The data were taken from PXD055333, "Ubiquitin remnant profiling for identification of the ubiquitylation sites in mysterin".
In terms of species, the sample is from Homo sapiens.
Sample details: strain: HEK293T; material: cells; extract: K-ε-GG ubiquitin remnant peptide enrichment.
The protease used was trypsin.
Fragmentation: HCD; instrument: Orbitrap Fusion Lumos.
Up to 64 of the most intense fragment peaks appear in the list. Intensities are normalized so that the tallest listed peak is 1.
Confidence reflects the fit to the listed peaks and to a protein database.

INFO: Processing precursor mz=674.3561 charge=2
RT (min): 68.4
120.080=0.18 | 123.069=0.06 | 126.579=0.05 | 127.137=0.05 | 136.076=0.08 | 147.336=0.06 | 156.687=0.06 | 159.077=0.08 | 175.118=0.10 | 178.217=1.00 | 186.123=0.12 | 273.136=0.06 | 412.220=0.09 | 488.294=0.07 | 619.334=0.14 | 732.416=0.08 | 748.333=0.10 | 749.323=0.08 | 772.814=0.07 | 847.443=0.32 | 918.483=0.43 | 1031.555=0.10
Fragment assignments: y1 +R at 175.118 | y3 +AK[GG] at 488.294 | y4 +M at 619.334 | y5 +I at 732.416 | y6 +D at 847.443 | y7 +A at 918.483 | y8 +L at 1031.555 | b2 +TG at 159.077 | b5-H2O at 412.220
Shortlist:
1. TGASLADIMAK[GG]R [99%]
Modifications: a diglycine remnant of ubiquitin on K11 | Molecular formula: C55H98N18O19S | Mass error: +0.0 ppm | Backbone bonds with an ion: 8 of 11 | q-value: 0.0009 | Source protein: Large ribosomal subunit protein eL24 (RPL24, P83731) | Taxon: Homo sapiens | Precursor neutral mass: 1346.698 Da | Cleavage: one end was not made by the enzyme